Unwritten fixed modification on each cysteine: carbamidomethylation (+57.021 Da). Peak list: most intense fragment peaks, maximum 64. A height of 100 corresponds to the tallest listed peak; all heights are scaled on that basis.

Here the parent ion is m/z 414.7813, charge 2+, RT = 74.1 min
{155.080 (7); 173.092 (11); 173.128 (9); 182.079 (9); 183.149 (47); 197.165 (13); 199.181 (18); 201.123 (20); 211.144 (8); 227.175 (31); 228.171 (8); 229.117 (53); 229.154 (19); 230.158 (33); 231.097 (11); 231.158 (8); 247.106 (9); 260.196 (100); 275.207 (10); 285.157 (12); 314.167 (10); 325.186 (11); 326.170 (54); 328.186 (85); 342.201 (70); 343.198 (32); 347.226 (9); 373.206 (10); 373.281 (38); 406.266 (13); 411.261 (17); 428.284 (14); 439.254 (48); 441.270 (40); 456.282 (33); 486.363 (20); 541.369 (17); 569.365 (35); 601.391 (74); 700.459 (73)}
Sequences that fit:
* KVDLLLK, probability 65%
* VKDIILK, probability 35%
Peaks accounted for (best match): 199.181 int LL-CO, 201.123 int DL-CO, 211.144 b2-NH3, 227.175 int LL, 228.171 b2, 229.117 int DL, 260.196 y2, 325.186 b3-H2O, 326.170 b3-NH3, 328.186 int VDL, 342.201 int DLL, 343.198 b3, 373.281 y3, 406.266 precursor-NH3++, 428.284 a4, 439.254 b4-NH3, 441.270 int VDLL, 456.282 b4, 486.363 y4, 541.369 a5, 569.365 b5, 601.391 y5, 700.459 y6

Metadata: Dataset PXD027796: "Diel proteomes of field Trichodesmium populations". Sample details: organism: Trichodesmium; material: colonies of mixed morphology; setting: open ocean surface, subtropical Atlantic; extract: SDS protein extract, tryptic digest. Proteolysis was carried out with trypsin. The spectra were recorded on Q Exactive HF.